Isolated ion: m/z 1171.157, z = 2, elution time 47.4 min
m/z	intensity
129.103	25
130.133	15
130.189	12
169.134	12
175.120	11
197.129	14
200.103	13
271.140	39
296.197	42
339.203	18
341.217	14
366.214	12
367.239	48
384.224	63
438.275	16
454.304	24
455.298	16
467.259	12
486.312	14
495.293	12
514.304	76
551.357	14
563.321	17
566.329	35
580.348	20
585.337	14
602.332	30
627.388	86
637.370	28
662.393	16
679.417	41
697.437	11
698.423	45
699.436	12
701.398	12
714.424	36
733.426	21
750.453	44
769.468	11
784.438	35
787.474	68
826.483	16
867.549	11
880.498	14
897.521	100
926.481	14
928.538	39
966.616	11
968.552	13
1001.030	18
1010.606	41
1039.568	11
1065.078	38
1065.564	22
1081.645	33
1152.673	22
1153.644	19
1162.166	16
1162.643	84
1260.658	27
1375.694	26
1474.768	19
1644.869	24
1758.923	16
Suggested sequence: IVKNKNGLVDNAVEELMSVLR 90%
Modified residues: none | Monoisotopic mass: 2340.2835 Da | Explained intensity: 28% | Bond coverage: 9 of 20 | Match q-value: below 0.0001 | Measured neutral mass: 2340.299 Da | Order not fixed by the main ion series: I1-V2, G7-L8, N11-L20
Fragment annotation:
129.103	25	?
130.133	15	?
130.189	12	?
169.134	12	?
175.120	11	y1
197.129	14	?
200.103	13	?
271.140	39	?
296.197	42	?
339.203	18	?
341.217	14	?
366.214	12	?
367.239	48	?
384.224	63	int(NGLV)
438.275	16	b4-NH3
454.304	24	?
455.298	16	b4
467.259	12	?
486.312	14	?
495.293	12	?
514.304	76	?
551.357	14	?
563.321	17	?
566.329	35	?
580.348	20	?
585.337	14	?
602.332	30	?
627.388	86	?
637.370	28	?
662.393	16	?
679.417	41	b6-H2O
697.437	11	b6
698.423	45	?
699.436	12	?
701.398	12	y6-NH3
714.424	36	?
733.426	21	?
750.453	44	?
769.468	11	?
784.438	35	?
787.474	68	?
826.483	16	?
867.549	11	b8
880.498	14	?
897.521	100	?
926.481	14	?
928.538	39	?
966.616	11	b9
968.552	13	?
1001.030	18	y18 2+
1010.606	41	?
1039.568	11	?
1065.078	38	y19 2+
1065.564	22	?
1081.645	33	b10
1152.673	22	?
1153.644	19	?
1162.166	16	prec-H2O 2+
1162.643	84	prec-NH3 2+
1260.658	27	y11
1375.694	26	y12
1474.768	19	y13
1644.869	24	y15
1758.923	16	y16

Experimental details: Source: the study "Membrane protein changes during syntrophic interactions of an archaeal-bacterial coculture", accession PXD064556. Organisms in this study: Nitratidesulfovibrio vulgaris str. Hildenborough and Methanococcus maripaludis S2. Recorded for this sample: treatment: monoculture; material: whole cells; medium: CCMA medium, anaerobic, 37 °C; time: stationary phase. The digestion used trypsin. MS instrument: Orbitrap Exploris 480 | fragmentation: HCD.